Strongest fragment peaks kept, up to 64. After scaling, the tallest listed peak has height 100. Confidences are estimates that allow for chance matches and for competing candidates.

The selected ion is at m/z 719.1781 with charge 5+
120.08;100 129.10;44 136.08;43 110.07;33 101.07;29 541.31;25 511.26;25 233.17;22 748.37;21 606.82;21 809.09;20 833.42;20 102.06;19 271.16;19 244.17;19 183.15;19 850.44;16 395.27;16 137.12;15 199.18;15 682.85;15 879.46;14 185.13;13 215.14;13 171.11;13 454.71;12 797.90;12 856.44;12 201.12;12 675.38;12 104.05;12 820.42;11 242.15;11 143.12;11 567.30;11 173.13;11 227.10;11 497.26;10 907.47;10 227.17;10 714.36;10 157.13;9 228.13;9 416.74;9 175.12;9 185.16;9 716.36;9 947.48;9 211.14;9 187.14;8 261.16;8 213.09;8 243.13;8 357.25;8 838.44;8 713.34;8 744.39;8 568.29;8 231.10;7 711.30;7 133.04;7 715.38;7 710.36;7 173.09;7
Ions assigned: 175.12 [y(1) +R], 541.31 [y(5)], 271.16 [y(5)^2], 416.74 [y(7)^2 +YK], 947.48 [y(8) +D], 606.82 [y(11)^2 +PPA], 744.39 [y(13)^2 +FK], 850.44 [y(15)^2 +PD], 567.30 [y(15)^3], 907.47 [y(16)^2 +N], 243.13 [b(2) +LE], 454.71 [b(7)^2], 511.26 [b(8)^2 +L], 682.85 [b(11)^2 +ITE], 748.37 [b(12)^2 +M], 797.90 [b(13)^2 +V], 833.42 [b(14)^2 +A], 215.14 [a(2)], 143.12 [int(VA-CO)], 157.13 [int(AL-CO)], 171.11 [int(VA)], 173.09 [int(AT)], 185.13 [int(AL)], 199.18 [int(LI-CO)], 213.09 [int(PD)], 227.17 [int(LI)], 228.13 [int(NL)], 231.10 [int(TE)], 102.06 [immonium E], 104.05 [immonium M], 110.07 [immonium H], 120.08 [immonium F], 136.08 [immonium Y]
Sequence: LEEERHNLITEMVALNPDFKPPADYKPPATR
Assignment confidence: 0.99
Mods: none
Monoisotopic mass: 3590.8192 Da
Precursor mass error: +9.7 ppm
Share of listed intensity explained: 59%
Protein match: Splicing factor 1 (SF1, Q15637)
Position in protein: 105-135
Residues whose order the peaks leave open: L1-E2, E3-N7, I9-E11, P17-D18, F19-K20, P21-A23, Y25-K26, P27-T30

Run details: Organism(s): Homo sapiens. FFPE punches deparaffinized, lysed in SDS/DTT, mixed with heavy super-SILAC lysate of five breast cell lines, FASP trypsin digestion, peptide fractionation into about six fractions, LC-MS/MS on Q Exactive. Experimental condition: material: breast tumour tissue (FFPE) spiked with super-SILAC mix. Peptides were generated by digestion with trypsin. Fragmentation used: HCD.